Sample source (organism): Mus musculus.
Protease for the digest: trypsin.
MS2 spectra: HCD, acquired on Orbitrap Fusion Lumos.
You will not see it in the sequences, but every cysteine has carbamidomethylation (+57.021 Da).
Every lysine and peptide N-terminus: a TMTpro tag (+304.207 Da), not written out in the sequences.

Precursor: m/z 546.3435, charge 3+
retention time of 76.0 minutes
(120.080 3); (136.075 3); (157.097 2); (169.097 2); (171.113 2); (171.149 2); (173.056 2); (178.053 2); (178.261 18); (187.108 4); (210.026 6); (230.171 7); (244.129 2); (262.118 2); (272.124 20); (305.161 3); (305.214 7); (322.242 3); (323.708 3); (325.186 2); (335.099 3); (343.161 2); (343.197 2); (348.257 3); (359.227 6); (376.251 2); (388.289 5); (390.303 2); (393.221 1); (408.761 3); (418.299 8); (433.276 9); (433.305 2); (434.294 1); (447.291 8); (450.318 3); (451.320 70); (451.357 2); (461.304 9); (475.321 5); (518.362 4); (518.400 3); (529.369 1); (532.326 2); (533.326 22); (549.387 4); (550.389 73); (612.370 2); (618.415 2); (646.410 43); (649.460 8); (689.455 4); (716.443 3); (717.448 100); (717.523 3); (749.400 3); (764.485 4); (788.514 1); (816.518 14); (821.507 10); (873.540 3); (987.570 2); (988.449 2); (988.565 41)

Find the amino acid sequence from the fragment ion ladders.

With m/z 546.3435 and charge 3+, the precursor has a neutral mass of 1636.009 Da.

The y ladder begins at 19.018 (water plus a proton) and is read from the C-terminus:
y1 451.320: +432.302 = K(+304.21)
y2 550.389: +99.069 = V
y3 649.460: +99.071 = V
y4 764.485: +115.025 = D
y5 821.507: +57.022 = G
Last y -> MH+ (whole peptide): 815.51 = residues not identified by this step

We read the b series from the N-terminus, starting from a proton (1.007):
b1 418.299: +417.292 = L/I with the terminal +304.21
b2 533.326: +115.027 = D
b3 646.410: +113.084 = L/I
b4 717.448: +71.038 = A
b5 816.518: +99.070 = V
b6 873.540: +57.022 = G
b7 988.565: +115.025 = D
Taking water and the last b ion from MH+ leaves 630.44 = residues not identified by this step

This spectrum was matched to IDLAVGDVVK, which has a computed mass of 1636.006 Da. These steps cannot tell L from I.

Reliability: near certain
Peak labels:
  157.097 internal VG
  171.113 internal AV
  173.056 internal GD
  272.124 internal VGD
  305.214 whole tag
  343.161 internal AVGD
  390.303 a1
  418.299 b1
  434.294 y1-NH3
  451.320 y1
  533.326 b2
  550.389 y2
  618.415 a3
  646.410 b3
  649.460 y3
  689.455 a4
  717.448 b4
  764.485 y4
  816.518 b5
  821.507 y5
  873.540 b6
  988.565 b7